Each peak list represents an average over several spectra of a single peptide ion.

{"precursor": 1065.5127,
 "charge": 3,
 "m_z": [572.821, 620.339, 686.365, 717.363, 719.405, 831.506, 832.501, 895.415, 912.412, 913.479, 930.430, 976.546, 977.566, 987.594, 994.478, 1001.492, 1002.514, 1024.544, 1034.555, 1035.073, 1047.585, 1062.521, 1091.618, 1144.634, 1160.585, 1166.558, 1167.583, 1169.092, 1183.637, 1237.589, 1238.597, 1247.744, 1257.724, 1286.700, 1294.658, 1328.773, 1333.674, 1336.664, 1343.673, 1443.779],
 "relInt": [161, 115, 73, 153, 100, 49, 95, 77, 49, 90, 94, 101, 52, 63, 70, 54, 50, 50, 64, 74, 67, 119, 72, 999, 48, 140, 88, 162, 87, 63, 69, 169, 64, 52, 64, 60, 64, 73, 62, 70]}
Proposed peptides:
* EDPRDAFVSN[Deamidated]NYDNLDALPAGSIVGTSSLR: unlikely, 30%
* EDPRDAFVSNN[Deamidated]YDNLDALPAGSIVGTSSLR: unlikely, 30%
* EDPRDAFVSNNYDN[Deamidated]LDALPAGSIVGTSSLR: unlikely, 30%
The doubt is over which residue is modified.
Explained peaks (best match): y6 = 620.339 | y7 = 719.405 | y8 = 832.501 | y10 = 976.546 | y11 = 1047.585 | y12 = 1144.634 | y12++ = 572.821 | y13 = 1257.724 | y14 = 1328.773 | y15 = 1443.779 | b8 = 930.430 | b23++ = 1238.597 | b8-H2O = 912.412 | PRDAFV internal = 686.365 | y10 isotope = 977.566

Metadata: Material from Escherichia coli was analysed. The data were collected using HCD fragmentation.